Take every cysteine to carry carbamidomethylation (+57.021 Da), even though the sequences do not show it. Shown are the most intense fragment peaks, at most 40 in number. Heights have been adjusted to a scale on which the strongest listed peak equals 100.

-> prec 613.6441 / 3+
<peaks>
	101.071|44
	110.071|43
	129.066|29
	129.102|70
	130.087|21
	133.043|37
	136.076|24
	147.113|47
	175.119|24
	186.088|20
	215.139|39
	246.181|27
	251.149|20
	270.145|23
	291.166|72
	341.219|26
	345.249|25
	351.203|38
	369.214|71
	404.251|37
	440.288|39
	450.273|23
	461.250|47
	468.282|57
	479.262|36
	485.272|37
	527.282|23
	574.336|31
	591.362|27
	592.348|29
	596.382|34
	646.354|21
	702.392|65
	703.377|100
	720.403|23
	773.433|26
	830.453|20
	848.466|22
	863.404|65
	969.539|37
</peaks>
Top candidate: EIVHIQAGQCGNQIGSK
Confidence: very high, 99%
Modified residues: only the fixed ones | Theoretical neutral mass: 1837.9105 Da | Share of listed intensity explained: 64% | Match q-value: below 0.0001 | Protein match: Tubulin beta chain (DPMN_082856, A0A9D3Y8V0) | Position in protein: 3-19 | Residues whose order the peaks leave open: E1-H4, A7-G8, N12-Q13, G15-S16
Labelled peaks:
<peaks>
	101.071|44 = imm. Q
	110.071|43 = imm. H
	129.066|29 = internal AG
	129.102|70 = y1-H2O
	130.087|21 = y1-NH3
	133.043|37 = imm. C(cam)
	136.076|24 = ?
	147.113|47 = y1
	175.119|24 = ?
	186.088|20 = internal GQ
	215.139|39 = a2
	246.181|27 = ?
	251.149|20 = internal HI
	270.145|23 = ?
	291.166|72 = y3
	341.219|26 = ?
	345.249|25 = ?
	351.203|38 = ?
	369.214|71 = ?
	404.251|37 = y4
	440.288|39 = ?
	450.273|23 = ?
	461.250|47 = b4-H2O
	468.282|57 = ?
	479.262|36 = b4
	485.272|37 = ?
	527.282|23 = ?
	574.336|31 = b5-H2O
	591.362|27 = ?
	592.348|29 = b5
	596.382|34 = ?
	646.354|21 = y6
	702.392|65 = b6-H2O
	703.377|100 = y7
	720.403|23 = b6
	773.433|26 = b7-H2O
	830.453|20 = b8-H2O
	848.466|22 = b8
	863.404|65 = y8
	969.539|37 = ?
</peaks>

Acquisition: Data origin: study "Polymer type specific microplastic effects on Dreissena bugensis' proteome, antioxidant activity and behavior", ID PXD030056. Derived from Dreissena rostriformis bugensis. Experimental condition: material: digestive gland. For digestion, trypsin was used. MS used: Q Exactive HF-X.